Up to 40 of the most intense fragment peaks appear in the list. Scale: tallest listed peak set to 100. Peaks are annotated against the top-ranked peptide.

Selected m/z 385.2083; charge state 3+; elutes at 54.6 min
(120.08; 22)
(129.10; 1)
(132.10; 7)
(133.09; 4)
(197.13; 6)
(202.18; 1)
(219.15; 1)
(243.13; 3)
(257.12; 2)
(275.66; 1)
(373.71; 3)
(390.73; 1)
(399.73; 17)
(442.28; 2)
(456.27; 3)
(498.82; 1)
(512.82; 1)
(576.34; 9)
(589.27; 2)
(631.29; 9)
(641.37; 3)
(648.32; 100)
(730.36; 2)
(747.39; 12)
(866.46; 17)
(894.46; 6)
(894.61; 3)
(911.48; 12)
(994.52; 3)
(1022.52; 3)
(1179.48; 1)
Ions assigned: 132.10 is y1, 648.32 is b5, 747.39 is b6, 894.46 is b7, 1022.52 is b8, 243.13 is y2-17, 631.29 is b5-17, 730.36 is b6-17, 866.46 is a7, 994.52 is a8, 120.08 is imm. F
Suggested sequence: RRYGDVFQI (99%)
Mods: none | Molecular formula: C52H80N16O14 | Mass error: -0.8 ppm | Explained intensity: 71% | Protein: Cytochrome P450 1B1 (CYP1B1, Q16678)

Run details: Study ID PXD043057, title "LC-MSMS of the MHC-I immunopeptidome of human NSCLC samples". Taxonomy: Homo sapiens. The sample: material: lung tumor tissue; clinical group: non-small cell lung carcinoma; extract: MHC class I immunoprecipitation (W6/32), eluted peptides. The peptides under study were measured in the absence of a protease digestion step. Mass spectrometer used: orbitrap.